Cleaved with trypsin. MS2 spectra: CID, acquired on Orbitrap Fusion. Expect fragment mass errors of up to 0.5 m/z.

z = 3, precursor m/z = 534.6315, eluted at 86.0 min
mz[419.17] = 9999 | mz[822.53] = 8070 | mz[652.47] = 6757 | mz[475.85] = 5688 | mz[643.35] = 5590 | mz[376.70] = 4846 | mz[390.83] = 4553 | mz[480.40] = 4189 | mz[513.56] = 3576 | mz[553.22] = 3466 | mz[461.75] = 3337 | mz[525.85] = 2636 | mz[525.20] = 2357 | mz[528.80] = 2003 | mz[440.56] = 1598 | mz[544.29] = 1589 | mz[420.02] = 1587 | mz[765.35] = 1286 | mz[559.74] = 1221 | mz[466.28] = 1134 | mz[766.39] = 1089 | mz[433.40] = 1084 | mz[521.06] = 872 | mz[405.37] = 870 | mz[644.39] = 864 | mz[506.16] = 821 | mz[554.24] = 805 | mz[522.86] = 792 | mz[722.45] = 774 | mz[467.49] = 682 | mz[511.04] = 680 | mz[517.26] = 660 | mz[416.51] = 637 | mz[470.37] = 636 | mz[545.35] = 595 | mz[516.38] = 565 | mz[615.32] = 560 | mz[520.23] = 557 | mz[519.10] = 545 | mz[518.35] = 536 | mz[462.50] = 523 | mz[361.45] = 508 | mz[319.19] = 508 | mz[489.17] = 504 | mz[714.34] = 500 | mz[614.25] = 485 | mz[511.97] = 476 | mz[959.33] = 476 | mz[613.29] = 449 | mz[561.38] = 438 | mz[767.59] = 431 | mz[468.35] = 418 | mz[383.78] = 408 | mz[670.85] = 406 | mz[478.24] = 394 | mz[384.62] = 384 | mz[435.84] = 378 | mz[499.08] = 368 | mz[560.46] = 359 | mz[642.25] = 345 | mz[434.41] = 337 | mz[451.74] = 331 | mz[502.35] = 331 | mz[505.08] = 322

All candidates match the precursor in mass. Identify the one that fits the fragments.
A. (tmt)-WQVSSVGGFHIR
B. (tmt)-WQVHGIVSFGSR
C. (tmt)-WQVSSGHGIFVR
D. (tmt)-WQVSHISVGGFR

Answer: B
Matched b and y ions stand at 6 for A, 18 for B, 7 for C and 8 for D.

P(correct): 99%
Assignments:
mz,ion
319.19,y_3
390.83,b_4 2+
419.17,b_5 2+
466.28,y_4
475.85,b_6 2+
480.40,y_9 2+
525.20,b_7 2+
528.80,p-H2O 3+
544.29,b_2
545.35,b_2 isotope
553.22,y_5
554.24,y_5 isotope
559.74,b_8-H2O 2+
615.32,a_3
643.35,b_3
644.39,b_3 isotope
652.47,y_6
670.85,b_10 2+
714.34,b_11 2+
765.35,y_7
822.53,y_8